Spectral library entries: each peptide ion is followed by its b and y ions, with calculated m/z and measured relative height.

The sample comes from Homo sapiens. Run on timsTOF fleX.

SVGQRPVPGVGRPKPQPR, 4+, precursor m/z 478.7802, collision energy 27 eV
-----
497.283 (503) "y4"
517.815 (616) "y9^2"
546.325 (654) "y10^2"
594.852 (1000) "y11^2"
595.841 (503) "b12^2"
625.378 (176) "y5"
644.368 (195) "b13^2"
644.386 (409) "y12^2"
692.912 (396) "y13^2"
708.415 (365) "b14^2"
722.431 (377) "y6"
724.410 (277) "b7"
-----

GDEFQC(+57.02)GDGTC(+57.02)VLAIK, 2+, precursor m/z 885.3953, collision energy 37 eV
-----
302.098 (338) "b3"
331.234 (390) "y3"
444.318 (487) "y4"
449.167 (876) "b4"
577.225 (455) "b5"
737.256 (559) "b6"
794.277 (1000) "b7"
804.465 (325) "y7"
861.486 (344) "y8"
909.304 (448) "b8"
976.513 (234) "y9"
1033.535 (286) "y10"
1193.565 (493) "y11"
1439.557 (344) "b13"
1510.594 (240) "b14"
-----

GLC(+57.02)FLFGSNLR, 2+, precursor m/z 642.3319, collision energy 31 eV
-----
331.143 (247) "b3"
402.246 (258) "y3"
478.212 (366) "b4"
489.278 (230) "y4"
546.299 (526) "y5"
591.296 (554) "b5"
693.368 (1000) "y6"
738.364 (282) "b6"
795.386 (38) "b7"
806.452 (516) "y7"
953.520 (275) "y8"
1109.545 (174) "b10"
1113.551 (91) "y9"
-----

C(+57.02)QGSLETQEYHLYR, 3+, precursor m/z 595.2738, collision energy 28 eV
-----
289.096 (366) "b2"
338.182 (289) "y2"
376.198 (418) "y5^2"
433.150 (306) "b4"
451.266 (250) "y3"
546.234 (194) "b5"
555.272 (483) "y8^2"
588.325 (280) "y4"
619.794 (216) "y9^2"
675.277 (276) "b6"
676.336 (457) "y10^2"
719.852 (237) "y11^2"
748.362 (1000) "y12^2"
751.389 (147) "y5"
812.392 (259) "y13^2"
880.431 (293) "y6"
904.383 (159) "b8"
1008.490 (345) "y7"
1109.537 (254) "y8"
1238.580 (224) "y9"
-----

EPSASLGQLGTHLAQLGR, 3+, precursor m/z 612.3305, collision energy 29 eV
-----
345.224 (369) "y3"
544.320 (255) "y5"
597.341 (184) "y11^2"
625.852 (646) "y12^2"
657.404 (461) "y6"
682.394 (1000) "y13^2"
725.910 (503) "y14^2"
761.428 (787) "y15^2"
804.944 (567) "y16^2"
895.511 (241) "y8"
952.532 (326) "y9"
-----

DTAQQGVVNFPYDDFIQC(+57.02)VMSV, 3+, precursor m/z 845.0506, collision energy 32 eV
-----
205.118 (971) "y2"
336.159 (689) "y3"
416.178 (466) "b4"
435.227 (485) "y4"
544.236 (534) "b5"
595.258 (408) "y5"
601.258 (456) "b6"
700.326 (1000) "b7"
723.316 (534) "y6"
799.394 (796) "b8"
836.400 (631) "y7"
913.437 (951) "b9"
983.469 (670) "y8"
1060.506 (495) "b10"
-----

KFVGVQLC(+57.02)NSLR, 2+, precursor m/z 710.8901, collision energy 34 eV
-----
288.203 (457) "y2"
375.235 (657) "y3"
489.278 (267) "y4"
531.329 (705) "b5"
649.309 (724) "y5"
659.388 (495) "b6"
762.393 (743) "y6"
772.472 (676) "b7"
890.451 (229) "y7"
989.520 (124) "y8"
1046.541 (581) "y9"
1046.545 (647) "b9"
1145.609 (114) "y10"
1292.678 (1000) "y11"
-----

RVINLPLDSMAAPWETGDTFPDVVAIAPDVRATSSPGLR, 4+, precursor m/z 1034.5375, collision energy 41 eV
-----
483.304 (596) "b4"
570.316 (908) "b10^2"
596.388 (835) "b5"
605.834 (542) "b11^2"
641.353 (459) "b12^2"
897.964 (303) "b16^2"
921.552 (477) "b8"
961.029 (651) "y19^2"
983.988 (542) "b18^2"
1034.512 (459) "b19^2"
1085.087 (1000) "y21^2"
1108.046 (844) "b20^2"
1156.573 (202) "b21^2"
1171.111 (927) "y23^2"
1210.661 (284) "b11"
1281.698 (542) "b12"
1427.722 (596) "y27^2"
-----

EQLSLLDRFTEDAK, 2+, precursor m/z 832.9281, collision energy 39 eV
-----
218.150 (516) "y2"
333.177 (524) "y3"
371.193 (1000) "b3"
458.225 (627) "b4"
462.219 (500) "y4"
563.267 (357) "y5"
571.309 (611) "b5"
684.393 (198) "b6"
710.336 (944) "y6"
799.420 (786) "b7"
866.437 (294) "y7"
981.464 (373) "y8"
1094.548 (397) "y9"
1102.589 (571) "b9"
1203.637 (302) "b10"
1207.632 (286) "y10"
1294.664 (460) "y11"
1332.679 (643) "b11"
1407.748 (254) "y12"
1447.706 (452) "b12"
-----

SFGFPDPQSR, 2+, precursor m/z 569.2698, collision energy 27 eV
-----
292.129 (653) "b3"
439.198 (735) "b4"
487.262 (562) "y4"
602.289 (678) "y5"
699.342 (1000) "y6"
846.410 (182) "y7"
903.432 (554) "y8"
-----

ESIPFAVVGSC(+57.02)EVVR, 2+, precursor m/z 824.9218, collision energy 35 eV
-----
217.082 (760) "b2"
502.298 (740) "y4"
574.287 (552) "b5"
645.324 (802) "b6"
662.329 (656) "y5"
744.393 (740) "b7"
749.361 (740) "y6"
806.383 (1000) "y7"
843.461 (542) "b8"
905.451 (854) "y8"
1004.519 (979) "y9"
1075.556 (656) "y10"
1147.545 (656) "b11"
1222.625 (115) "y11"
1319.678 (542) "y12"
-----